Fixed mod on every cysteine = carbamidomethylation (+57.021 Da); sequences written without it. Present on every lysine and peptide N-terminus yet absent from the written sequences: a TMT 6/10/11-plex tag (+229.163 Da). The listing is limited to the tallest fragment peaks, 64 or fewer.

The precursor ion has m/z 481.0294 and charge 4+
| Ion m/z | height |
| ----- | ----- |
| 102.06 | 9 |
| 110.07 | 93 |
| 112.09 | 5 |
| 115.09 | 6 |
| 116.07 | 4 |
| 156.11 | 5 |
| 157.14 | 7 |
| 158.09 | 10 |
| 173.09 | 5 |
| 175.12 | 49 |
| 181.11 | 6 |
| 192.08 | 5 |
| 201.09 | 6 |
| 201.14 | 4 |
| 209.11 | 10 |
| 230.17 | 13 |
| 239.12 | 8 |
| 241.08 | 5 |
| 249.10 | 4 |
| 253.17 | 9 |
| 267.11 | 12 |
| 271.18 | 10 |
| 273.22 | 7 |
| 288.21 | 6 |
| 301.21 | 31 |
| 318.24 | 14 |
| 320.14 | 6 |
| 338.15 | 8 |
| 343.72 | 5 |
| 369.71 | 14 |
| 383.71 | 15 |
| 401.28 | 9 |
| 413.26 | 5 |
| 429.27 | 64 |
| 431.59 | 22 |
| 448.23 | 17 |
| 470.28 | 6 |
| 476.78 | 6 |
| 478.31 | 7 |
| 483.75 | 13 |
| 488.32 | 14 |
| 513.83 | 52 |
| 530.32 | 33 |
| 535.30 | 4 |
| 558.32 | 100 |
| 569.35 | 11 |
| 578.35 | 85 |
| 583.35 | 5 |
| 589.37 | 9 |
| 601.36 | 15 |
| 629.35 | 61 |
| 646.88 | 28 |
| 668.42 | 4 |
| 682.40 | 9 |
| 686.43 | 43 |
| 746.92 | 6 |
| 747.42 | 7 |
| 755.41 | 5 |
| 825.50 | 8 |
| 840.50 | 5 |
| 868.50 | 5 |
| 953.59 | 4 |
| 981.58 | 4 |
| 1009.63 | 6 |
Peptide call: AQEAHEAIRPTSILR (0.99)
Modifications: only the fixed ones
Formula: C80[13C]4H142N25[15N]O25
Calculated mass: 1920.0744 Da
Stretches of unproven order: I8-R9, S12-I13
Peaks accounted for: {"imm. E": 102.06, "imm. H": 110.07, "imm. R-NH3": 112.09, "y1-NH3": 158.09, "internal-EA-CO": 173.09, "y1": 175.12, "internal-AH-CO": 181.11, "internal-EA": 201.09, "internal-AH": 209.11, "tag ion": 230.17, "internal-HE-CO": 239.12, "internal-HE-H2O": 249.10, "internal-HE": 267.11, "y2-NH3": 271.18, "a1": 273.22, "y2": 288.21, "b1": 301.21, "internal-EAH-H2O": 320.14, "internal-EAH": 338.15, "y6^2": 343.72, "b5^2": 383.71, "a2": 401.28, "y7-NH3^2": 413.26, "b2": 429.27, "y11^3": 431.59, "b6^2": 448.23, "internal-EAIR": 470.28, "precursor-NH3^4": 476.78, "y8^2": 478.31, "b7^2": 483.75, "y4": 488.32, "y9^2": 513.83, "a3": 530.32, "b3": 558.32, "y10-H2O^2": 569.35, "y10^2": 578.35, "y5": 589.37, "a4": 601.36, "b4": 629.35, "y11^2": 646.88, "y6-H2O": 668.42, "y12^2": 682.40, "y6": 686.43, "y13^2": 746.92, "y13^2 iso1": 747.42, "y7-NH3": 825.50, "y9-NH3": 1009.63}

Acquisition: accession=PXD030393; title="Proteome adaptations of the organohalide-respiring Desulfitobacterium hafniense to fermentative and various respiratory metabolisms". Taxon: Desulfitobacterium hafniense DCB-2. The sample: strain: DCB-2; material: cells; extract: OFF-Gel peptide fraction; fraction: 10. Proteins were subjected to digestion with trypsin. Instrument: Orbitrap Fusion Lumos, HCD.